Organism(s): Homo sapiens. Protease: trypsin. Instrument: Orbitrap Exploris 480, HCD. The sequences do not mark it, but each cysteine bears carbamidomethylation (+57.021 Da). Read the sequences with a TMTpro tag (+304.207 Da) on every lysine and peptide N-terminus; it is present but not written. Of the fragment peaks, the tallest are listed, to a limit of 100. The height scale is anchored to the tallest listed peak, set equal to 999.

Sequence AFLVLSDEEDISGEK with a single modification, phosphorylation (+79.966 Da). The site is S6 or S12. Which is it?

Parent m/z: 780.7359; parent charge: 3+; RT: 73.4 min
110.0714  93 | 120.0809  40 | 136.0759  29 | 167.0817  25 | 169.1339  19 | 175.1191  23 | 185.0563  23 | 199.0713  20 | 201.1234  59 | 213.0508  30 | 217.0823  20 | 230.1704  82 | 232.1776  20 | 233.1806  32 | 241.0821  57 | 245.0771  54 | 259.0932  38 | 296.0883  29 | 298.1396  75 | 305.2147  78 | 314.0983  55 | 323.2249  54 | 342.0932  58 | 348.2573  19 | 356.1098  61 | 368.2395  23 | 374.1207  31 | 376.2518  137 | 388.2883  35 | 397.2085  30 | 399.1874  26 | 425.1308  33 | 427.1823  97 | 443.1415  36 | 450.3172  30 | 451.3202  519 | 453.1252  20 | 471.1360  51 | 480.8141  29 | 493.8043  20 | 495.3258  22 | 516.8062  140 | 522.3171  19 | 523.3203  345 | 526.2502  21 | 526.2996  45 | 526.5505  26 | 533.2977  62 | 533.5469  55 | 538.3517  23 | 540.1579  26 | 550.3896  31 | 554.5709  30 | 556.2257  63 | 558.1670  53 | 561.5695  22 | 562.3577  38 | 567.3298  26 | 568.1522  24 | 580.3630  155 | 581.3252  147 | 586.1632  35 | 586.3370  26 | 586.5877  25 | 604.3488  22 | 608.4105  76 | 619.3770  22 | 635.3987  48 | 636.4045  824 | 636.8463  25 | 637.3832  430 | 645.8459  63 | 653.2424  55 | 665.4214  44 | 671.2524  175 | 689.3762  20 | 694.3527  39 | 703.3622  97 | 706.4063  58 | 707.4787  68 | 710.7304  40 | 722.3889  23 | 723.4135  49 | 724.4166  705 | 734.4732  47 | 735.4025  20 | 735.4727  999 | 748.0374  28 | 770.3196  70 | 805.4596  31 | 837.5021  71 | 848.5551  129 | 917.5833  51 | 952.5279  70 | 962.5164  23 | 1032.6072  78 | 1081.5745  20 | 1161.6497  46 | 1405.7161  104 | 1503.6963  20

When tested against y4 at 724.4166, y5 at 837.5021 and y6 at 952.5279, the placement at S6 holds and the placement at S12 does not. The answer is S6, corresponding to AFLVLS[Phospho]DEEDISGEK.

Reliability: 0.99
Fragment ions:
451.3202	y1
580.3630	y2
637.3832	y3
724.4166	y4
837.5021	y5
952.5279	y6
1081.5745	y7
376.2518	b1
523.3203	b2
636.4045	b3
735.4727	b4
848.5551	b5
1503.6963	b10
562.3577	y2-H2O
619.3770	y3-H2O
706.4063	y4-H2O
917.5833	b6-H3PO4
1032.6072	b7-H3PO4
1161.6497	b8-H3PO4
1405.7161	b10-H3PO4
348.2573	a1
495.3258	a2
608.4105	a3
707.4787	a4
201.1234	int(IS)
217.0823	int(DE-CO)
241.0821	int(EE-H2O)
245.0771	int(DE)
259.0932	int(EE)
356.1098	int(DEE-H2O)
374.1207	int(DEE)
120.0809	immonium F
305.2147	tag ion